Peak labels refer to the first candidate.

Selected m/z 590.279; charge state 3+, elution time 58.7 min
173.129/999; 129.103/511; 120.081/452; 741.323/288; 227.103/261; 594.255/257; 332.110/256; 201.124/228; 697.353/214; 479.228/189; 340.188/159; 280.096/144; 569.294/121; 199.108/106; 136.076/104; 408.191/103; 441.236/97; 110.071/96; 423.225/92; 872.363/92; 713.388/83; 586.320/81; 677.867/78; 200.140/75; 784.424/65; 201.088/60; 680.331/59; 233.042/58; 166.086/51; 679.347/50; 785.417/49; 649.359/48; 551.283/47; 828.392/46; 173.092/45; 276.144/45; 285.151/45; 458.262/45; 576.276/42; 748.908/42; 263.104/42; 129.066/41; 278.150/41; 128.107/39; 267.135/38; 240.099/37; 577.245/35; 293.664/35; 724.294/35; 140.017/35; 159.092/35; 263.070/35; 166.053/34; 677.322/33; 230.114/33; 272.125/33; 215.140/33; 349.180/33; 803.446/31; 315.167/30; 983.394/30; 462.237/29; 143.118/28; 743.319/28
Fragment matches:
m/z 120.081: imm(F)
m/z 166.053: y1
m/z 173.129: a2
m/z 199.108: int. PE-CO
m/z 200.140: int. AK
m/z 201.124: b2
m/z 215.140: int. LT
m/z 227.103: int. PE
m/z 230.114: int. TQ
m/z 263.070: y2-NH3
m/z 263.104: int. FD
m/z 280.096: y2
m/z 315.167: int. DAK
m/z 340.188: int. PEL
m/z 408.191: y3
m/z 441.236: int. PELT
m/z 462.237: int. FDAK
m/z 479.228: y4
m/z 569.294: int. PELTQ
m/z 594.255: y5
m/z 677.322: y6-CH4SO
m/z 697.353: int. PELTQQ
m/z 724.294: y6-NH3
m/z 741.323: y6
m/z 872.363: y7
m/z 983.394: y8-NH3
Putative peptide: TVPELTQQMFDAKNM(ox)
Reliability: 99%
Also possible: none
Modified residues: oxidation on M15
Cleavages seen: 8 of 14
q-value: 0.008
Measured neutral mass: 1767.815 Da
Order taken from the database: T1-V2, P3-Q8

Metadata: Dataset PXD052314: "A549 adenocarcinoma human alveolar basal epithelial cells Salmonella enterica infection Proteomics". The study covers Escherichia coli and Homo sapiens. Experimental condition: strain: A549; material: cells. Measurement was carried out with no protease digestion. Which instrument and fragmentation? Orbitrap Exploris 480 and HCD.